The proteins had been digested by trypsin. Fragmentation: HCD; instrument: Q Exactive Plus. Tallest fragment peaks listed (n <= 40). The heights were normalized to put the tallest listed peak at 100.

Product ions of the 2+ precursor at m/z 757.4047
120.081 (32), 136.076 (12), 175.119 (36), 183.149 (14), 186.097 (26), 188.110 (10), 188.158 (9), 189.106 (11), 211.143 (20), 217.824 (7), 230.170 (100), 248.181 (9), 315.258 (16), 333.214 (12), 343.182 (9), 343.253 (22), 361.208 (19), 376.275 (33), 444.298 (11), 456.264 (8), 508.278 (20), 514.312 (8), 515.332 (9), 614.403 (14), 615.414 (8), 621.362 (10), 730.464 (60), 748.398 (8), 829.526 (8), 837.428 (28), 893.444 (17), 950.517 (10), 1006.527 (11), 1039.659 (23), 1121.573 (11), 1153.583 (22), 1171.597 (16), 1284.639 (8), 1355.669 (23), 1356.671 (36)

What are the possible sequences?
[TMT6plex]-MFLSELGNFAR
How sure: 99%
Alternative assignments: none in contention

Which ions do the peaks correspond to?
120.081 → F immonium
175.119 → y1
230.170 → intact tag
333.214 → a1
361.208 → b1
508.278 → b2
621.362 → b3
748.398 → p-H2O^2+
837.428 → b5
893.444 → y8
950.517 → b6
1006.527 → y9
1121.573 → b8
1153.583 → y10

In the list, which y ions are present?
y1, y8, y9 and y10.

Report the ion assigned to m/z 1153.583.
The m/z 1153.583 peak is y10, meaning the last 10 residues (FLSELGNFAR), charge 1+.

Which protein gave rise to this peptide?
GON-4-like protein (GON4L, A0A8V1ADR8), residues 647 to 657.